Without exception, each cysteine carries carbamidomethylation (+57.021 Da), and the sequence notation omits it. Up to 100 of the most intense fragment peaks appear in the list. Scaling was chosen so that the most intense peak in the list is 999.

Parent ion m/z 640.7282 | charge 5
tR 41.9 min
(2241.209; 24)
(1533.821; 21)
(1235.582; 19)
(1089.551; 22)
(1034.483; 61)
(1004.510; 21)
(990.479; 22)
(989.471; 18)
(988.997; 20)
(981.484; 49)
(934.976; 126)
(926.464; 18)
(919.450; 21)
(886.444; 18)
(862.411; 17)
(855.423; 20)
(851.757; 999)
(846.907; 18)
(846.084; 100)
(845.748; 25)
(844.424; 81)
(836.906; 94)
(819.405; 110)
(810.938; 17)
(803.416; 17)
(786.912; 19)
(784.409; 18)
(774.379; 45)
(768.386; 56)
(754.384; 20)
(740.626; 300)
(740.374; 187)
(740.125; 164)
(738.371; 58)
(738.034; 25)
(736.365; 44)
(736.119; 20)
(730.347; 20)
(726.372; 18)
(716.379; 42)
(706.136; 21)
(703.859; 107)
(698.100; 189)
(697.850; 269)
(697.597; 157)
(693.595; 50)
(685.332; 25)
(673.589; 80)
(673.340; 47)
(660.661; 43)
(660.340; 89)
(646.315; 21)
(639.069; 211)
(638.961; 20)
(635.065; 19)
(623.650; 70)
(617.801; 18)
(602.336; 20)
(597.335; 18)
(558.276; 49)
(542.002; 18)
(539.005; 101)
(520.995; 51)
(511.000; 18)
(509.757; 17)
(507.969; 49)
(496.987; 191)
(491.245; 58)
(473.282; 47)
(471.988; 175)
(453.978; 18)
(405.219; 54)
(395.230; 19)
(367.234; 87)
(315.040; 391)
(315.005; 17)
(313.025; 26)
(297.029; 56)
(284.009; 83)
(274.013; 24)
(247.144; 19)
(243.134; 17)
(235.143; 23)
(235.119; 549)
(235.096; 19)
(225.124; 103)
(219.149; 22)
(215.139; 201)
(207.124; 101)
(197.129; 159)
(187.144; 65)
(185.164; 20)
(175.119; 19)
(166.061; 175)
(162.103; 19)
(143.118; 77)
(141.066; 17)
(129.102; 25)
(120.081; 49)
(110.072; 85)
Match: ELGLPHPPFSQQPVHESPQLHQNEGLAGR
Match confidence: 99%
Close rivals: none found
Modifications: none
Calculated monoisotopic mass: 3198.5959 Da
Precursor mass error: +2.7 ppm
Bonds covered: 14 of 28
Protein: Leucine-rich repeats and immunoglobulin-like domains protein 2 (LRIG2, O94898)
Residues: 1003-1031
Organism: Homo sapiens
Fragment matches: 175.119: y(1), 473.282: y(5), 844.424: y(8), 981.484: y(9), 491.245: y(9)++, 660.340: y(12)++, 703.859: y(13)++, 768.386: y(14)++, 836.906: y(15)++, 558.276: y(15)+++, 886.444: y(16)++, 934.976: y(17)++, 623.650: y(17)+++, 738.034: y(20)+++, 819.405: y(22)+++, 851.757: y(23)+++, 243.134: b(2), 740.374: b(20)+++, 926.464: y(17)-NH3++, 990.479: y(18)-NH3++, 225.124: b(2)-H2O, 395.230: b(4)-H2O, 215.139: a(2), 685.332: internal PPFSQQ, 110.072: imm. H, 120.081: imm. F, 738.371: y(20)+++ M+1

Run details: The sample derives from Homo sapiens. Digestion: trypsin. The method of fragmentation was HCD.